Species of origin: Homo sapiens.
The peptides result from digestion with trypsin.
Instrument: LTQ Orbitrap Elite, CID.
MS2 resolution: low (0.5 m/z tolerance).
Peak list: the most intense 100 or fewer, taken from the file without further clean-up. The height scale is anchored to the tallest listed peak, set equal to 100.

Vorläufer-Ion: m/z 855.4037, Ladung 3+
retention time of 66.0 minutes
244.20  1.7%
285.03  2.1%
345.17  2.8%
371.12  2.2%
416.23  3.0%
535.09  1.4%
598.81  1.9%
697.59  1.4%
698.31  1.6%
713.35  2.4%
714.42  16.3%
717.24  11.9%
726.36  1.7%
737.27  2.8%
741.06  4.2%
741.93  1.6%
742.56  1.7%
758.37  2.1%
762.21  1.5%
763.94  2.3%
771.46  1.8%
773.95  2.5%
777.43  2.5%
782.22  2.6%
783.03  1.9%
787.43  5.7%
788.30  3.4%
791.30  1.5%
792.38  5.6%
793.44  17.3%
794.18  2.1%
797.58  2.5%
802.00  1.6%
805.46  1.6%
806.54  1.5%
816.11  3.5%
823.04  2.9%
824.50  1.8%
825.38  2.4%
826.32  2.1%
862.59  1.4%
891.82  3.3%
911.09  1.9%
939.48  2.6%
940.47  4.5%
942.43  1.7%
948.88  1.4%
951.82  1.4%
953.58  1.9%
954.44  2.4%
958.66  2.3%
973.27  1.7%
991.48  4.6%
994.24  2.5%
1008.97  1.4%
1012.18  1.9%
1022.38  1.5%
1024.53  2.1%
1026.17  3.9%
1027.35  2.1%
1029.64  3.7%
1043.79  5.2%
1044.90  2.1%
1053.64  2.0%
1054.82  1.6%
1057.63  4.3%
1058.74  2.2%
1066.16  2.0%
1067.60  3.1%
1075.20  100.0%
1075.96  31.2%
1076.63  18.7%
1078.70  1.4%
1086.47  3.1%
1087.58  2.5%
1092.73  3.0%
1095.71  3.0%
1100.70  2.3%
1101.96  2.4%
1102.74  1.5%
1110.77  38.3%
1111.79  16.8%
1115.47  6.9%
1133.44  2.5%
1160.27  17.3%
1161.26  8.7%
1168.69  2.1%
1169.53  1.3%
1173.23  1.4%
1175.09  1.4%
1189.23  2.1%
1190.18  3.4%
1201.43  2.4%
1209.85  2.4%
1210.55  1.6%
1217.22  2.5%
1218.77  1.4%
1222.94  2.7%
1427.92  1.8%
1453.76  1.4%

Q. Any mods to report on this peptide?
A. Yes, this peptide has carbamidomethylation on C7 and oxidation on M19.

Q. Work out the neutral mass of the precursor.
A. The neutral mass is 2563.189 Da, from (m/z − 1.00728) × 3.

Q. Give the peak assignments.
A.
y18++ 1075.20
y19++ 1110.77
y20++ 1160.27
y18+++ 717.24
b4 416.23
y6 737.27
b3 345.17
y21++ 1217.22
b9 954.44
y9 1024.53

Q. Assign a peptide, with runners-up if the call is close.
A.
1) MNVAPAC[+57.0215]LPERDWAESTLM[+15.9949]TQK, confident, 98%

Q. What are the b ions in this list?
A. b3, b4 and b9.